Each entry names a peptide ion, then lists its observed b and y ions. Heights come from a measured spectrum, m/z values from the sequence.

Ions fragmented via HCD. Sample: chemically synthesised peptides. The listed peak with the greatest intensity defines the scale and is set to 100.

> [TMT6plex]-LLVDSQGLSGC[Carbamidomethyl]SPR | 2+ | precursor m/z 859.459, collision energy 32
175.119 ... 8 y1
272.172 ... 16 y2
343.254 ... 77 b1
359.204 ... 9 y3
456.338 ... 65 b2
519.234 ... 2 y4
555.407 ... 35 b3
576.256 ... 8 y5
663.288 ... 12 y6
670.434 ... 89 b4
757.466 ... 10 b5
776.372 ... 5 y7
833.393 ... 18 y8
885.524 ... 14 b6
942.546 ... 17 b7
961.452 ... 8 y9
1048.484 ... 100 y10
1055.630 ... 14 b8
1142.662 ... 7 b9
1163.511 ... 44 y11
1199.683 ... 4 b10
1262.579 ... 38 y12
1359.714 ... 7 b11
1375.663 ... 47 y13
1446.746 ... 6 b12

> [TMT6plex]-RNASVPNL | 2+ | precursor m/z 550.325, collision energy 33
132.102 ... 3 y1
246.145 ... 21 y2
329.695 ... 18 b4²⁺
343.198 ... 100 y3
379.230 ... 37 b5²⁺
427.756 ... 41 b6²⁺
442.266 ... 8 y4
484.777 ... 66 b7²⁺
658.383 ... 16 b4
757.452 ... 78 b5
968.547 ... 11 b7

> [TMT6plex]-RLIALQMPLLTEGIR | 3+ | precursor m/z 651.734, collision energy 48
175.119 ... 82 y1
193.639 ... 31 b1²⁺
250.181 ... 18 b2²⁺
288.203 ... 7 y2
306.723 ... 28 b3²⁺
342.242 ... 61 b4²⁺
345.224 ... 74 y3
386.271 ... 35 b1
398.784 ... 48 b5²⁺
462.813 ... 100 b6²⁺
474.267 ... 13 y4
499.355 ... 10 b2
515.292 ... 2 y9²⁺
528.333 ... 18 b7²⁺
575.315 ... 34 y5
576.860 ... 6 b8²⁺
612.439 ... 21 b3
633.402 ... 5 b9²⁺
671.382 ... 5 y12²⁺
683.477 ... 48 b4
688.399 ... 40 y6
784.466 ... 2 y14²⁺
796.561 ... 38 b5
801.483 ... 25 y7
898.536 ... 49 y8
924.619 ... 25 b6
1029.576 ... 6 y9
1055.660 ... 5 b7
1157.635 ... 2 y10

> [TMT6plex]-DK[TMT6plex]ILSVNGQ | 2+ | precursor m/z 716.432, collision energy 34
147.076 ... 27 y1
204.098 ... 11 y2
318.141 ... 6 y3
345.197 ... 55 b1
464.815 ... 53 b4²⁺
508.331 ... 100 b5²⁺
557.865 ... 31 b6²⁺
614.887 ... 54 b7²⁺
643.398 ... 25 b8²⁺
702.455 ... 11 b2
815.539 ... 11 b3
928.623 ... 11 b4
1015.655 ... 10 b5
1087.667 ... 4 y8
1114.724 ... 3 b6
1228.767 ... 3 b7
1285.788 ... 3 b8

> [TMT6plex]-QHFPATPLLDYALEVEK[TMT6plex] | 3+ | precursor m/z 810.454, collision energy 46
120.081 ... 25 immonium F
248.147 ... 10 b2²⁺
253.163 ... 2 y2²⁺
321.682 ... 35 b3²⁺
358.229 ... 47 b1
370.208 ... 12 b4²⁺
376.276 ... 49 y1
405.727 ... 14 b5²⁺
456.250 ... 9 b6²⁺
495.288 ... 100 b2
504.777 ... 8 b7²⁺
505.318 ... 34 y2
561.319 ... 8 b8²⁺
604.387 ... 26 y3
642.356 ... 94 b3
675.374 ... 5 b10²⁺
733.429 ... 18 y4
739.409 ... 5 b4
810.446 ... 17 b5
846.513 ... 12 y5
894.503 ... 7 y14²⁺
911.494 ... 12 b6
917.551 ... 5 y6
1121.630 ... 2 b8
1308.725 ... 1 y9

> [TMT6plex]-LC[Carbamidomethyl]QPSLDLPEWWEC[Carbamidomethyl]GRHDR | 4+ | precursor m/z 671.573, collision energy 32
175.119 ... 15 y1
343.254 ... 8 b1
400.683 ... 2 y6²⁺
427.205 ... 2 y3
465.204 ... 1 y7²⁺
503.285 ... 17 b2
509.890 ... 16 y11³⁺
547.584 ... 2 y12³⁺
558.244 ... 4 y8²⁺
631.344 ... 55 b3
651.283 ... 18 y9²⁺
684.983 ... 6 y16³⁺
715.805 ... 8 y10²⁺
764.331 ... 100 y11²⁺
815.428 ... 8 b5
820.873 ... 24 y12²⁺
878.386 ... 36 y13²⁺
928.512 ... 2 b6
934.928 ... 18 y14²⁺
978.445 ... 9 y15²⁺
1026.971 ... 11 y16²⁺
1043.539 ... 14 b7
1156.623 ... 2 b8

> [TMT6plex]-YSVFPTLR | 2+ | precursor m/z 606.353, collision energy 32
175.119 ... 82 y1
288.203 ... 5 y2
389.251 ... 1 y3
393.234 ... 34 b1
480.266 ... 21 b2
486.303 ... 15 y4
579.334 ... 51 b3
633.372 ... 17 y5
726.402 ... 100 b4
732.440 ... 11 y6
819.472 ... 50 y7
823.455 ... 2 b5
924.503 ... 36 b6
1037.587 ... 20 b7

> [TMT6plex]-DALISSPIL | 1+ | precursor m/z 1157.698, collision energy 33
342.239 ... 8 y3
345.197 ... 15 b1
416.234 ... 38 b2
429.271 ... 2 y4
529.318 ... 100 b3
642.402 ... 76 b4
729.434 ... 53 b5
816.466 ... 45 b6
913.519 ... 2 b7
1026.603 ... 10 b8

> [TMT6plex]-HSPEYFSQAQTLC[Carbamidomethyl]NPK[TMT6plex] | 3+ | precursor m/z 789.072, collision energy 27
367.229 ... 5 b1
376.276 ... 28 y1
422.214 ... 18 b5²⁺
454.261 ... 10 b2
473.328 ... 100 y2
495.748 ... 13 b6²⁺
539.264 ... 5 b7²⁺
587.371 ... 34 y3
603.293 ... 30 b8²⁺
638.812 ... 51 b9²⁺
680.357 ... 9 b4
702.841 ... 26 b10²⁺
747.402 ... 71 y4
753.365 ... 71 b11²⁺
809.907 ... 7 b12²⁺
843.420 ... 16 b5
860.486 ... 30 y5
946.944 ... 7 b14²⁺
961.534 ... 24 y6
990.488 ... 12 b6
1077.520 ... 7 b7
1089.592 ... 13 y7
1205.579 ... 9 b8
1276.616 ... 16 b9

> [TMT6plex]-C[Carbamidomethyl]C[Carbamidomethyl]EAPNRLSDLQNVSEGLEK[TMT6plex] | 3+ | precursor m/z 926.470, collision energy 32
376.276 ... 28 y1
390.201 ... 10 b1
505.318 ... 13 y2
550.232 ... 3 b2
559.258 ... 7 b7²⁺
615.800 ... 2 b8²⁺
618.402 ... 5 y3
659.316 ... 4 b9²⁺
675.424 ... 29 y4
679.274 ... 17 b3
716.829 ... 100 b10²⁺
750.311 ... 21 b4
773.371 ... 5 b11²⁺
804.466 ... 13 y5
837.401 ... 13 b12²⁺
891.498 ... 36 y6
894.422 ... 33 b13²⁺
943.956 ... 20 b14²⁺
987.472 ... 6 b15²⁺
990.567 ... 7 y7
1014.550 ... 8 y16²⁺
1050.068 ... 16 y17²⁺
1051.993 ... 10 b16²⁺
1080.504 ... 5 b17²⁺
1104.610 ... 7 y8
1114.590 ... 3 y18²⁺
1137.046 ... 4 b18²⁺
1201.568 ... 8 b19²⁺
1232.668 ... 3 y9
1345.752 ... 17 y10
1432.651 ... 2 b10